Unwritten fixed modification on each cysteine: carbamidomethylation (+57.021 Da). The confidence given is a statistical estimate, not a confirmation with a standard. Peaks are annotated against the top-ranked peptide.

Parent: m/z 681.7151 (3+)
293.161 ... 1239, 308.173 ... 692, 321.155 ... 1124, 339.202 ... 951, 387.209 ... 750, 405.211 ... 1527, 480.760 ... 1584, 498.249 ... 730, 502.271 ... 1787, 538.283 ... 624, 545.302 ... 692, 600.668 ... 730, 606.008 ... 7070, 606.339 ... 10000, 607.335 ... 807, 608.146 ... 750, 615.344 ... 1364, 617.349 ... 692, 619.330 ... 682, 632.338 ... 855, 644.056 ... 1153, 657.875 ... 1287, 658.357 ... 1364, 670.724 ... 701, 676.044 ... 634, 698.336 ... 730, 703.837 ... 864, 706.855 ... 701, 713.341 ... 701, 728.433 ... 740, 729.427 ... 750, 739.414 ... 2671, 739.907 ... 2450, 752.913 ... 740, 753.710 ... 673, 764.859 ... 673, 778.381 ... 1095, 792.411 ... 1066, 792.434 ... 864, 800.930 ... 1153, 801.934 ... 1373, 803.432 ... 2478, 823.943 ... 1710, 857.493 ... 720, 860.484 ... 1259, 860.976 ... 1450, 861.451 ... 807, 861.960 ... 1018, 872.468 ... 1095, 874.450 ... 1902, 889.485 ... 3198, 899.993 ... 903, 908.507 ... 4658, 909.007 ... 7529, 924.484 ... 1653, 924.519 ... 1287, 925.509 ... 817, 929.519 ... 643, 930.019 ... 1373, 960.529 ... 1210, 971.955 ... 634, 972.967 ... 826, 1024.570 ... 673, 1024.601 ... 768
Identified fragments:
792.434	y6
889.485	y7
960.529	y8
480.760	y8²⁺
657.875	y11²⁺
739.414	y12²⁺
803.432	y13²⁺
908.507	y15²⁺
606.008	y15³⁺
872.468	y7-NH3
899.993	y15-NH3²⁺
676.044	precursor-NH3³⁺
339.202	int(PIQ)
405.211	int(IQY)
615.344	int(PIQYI)
728.433	int(PIQYII)
606.339	y15³⁺ isotope
909.007	y15²⁺ isotope
Proposed peptide: GGLPIQYIIQAPNFDKLR, probability 0.90
PTMs: none | Precursor error: -3.8 ppm | Residues the ladder does not order: G1-L3, P4-I5, I8-Q10, N13-R18

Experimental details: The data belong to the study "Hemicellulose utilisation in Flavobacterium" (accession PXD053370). The sample material stems from Flavobacterium sp. F52. Conditions of this sample: strain: DSM2064 (UW101); material: whole cells; medium: minimal A medium with glucose. Protease: trypsin. Data were collected on Orbitrap Fusion.